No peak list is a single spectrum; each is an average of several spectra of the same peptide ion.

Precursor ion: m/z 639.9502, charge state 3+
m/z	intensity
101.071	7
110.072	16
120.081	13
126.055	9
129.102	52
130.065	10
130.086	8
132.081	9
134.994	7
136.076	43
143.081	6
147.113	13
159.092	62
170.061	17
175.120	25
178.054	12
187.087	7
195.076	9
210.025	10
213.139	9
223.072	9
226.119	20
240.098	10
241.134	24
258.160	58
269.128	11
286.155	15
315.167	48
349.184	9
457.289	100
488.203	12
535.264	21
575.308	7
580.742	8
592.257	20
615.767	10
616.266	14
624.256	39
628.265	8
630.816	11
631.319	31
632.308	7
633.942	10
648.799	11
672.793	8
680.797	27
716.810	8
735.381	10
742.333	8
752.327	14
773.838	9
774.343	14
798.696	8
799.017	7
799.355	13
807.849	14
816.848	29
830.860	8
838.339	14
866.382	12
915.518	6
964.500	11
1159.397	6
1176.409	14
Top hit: WVEASDNDEHYDPGKR
Assignment confidence: 99%
Next best: none in contention
Molecular formula: C82H116N24O30 | Theoretical neutral mass: 1916.8289 Da | Matched intensity: 38% | Bond coverage: 7 of 15
Matched peaks:
175.12 → y1
457.29 → y4
735.38 → y6
716.81 → y12++
752.33 → y13++
816.85 → y14++
866.38 → y15++
286.16 → b2
807.85 → y14-H2O++
258.16 → a2
633.94 → precursor-H2O+++
110.07 → imm. H
136.08 → imm. Y
159.09 → imm. W

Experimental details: The sample is from Escherichia coli. Spectra were acquired by HCD fragmentation.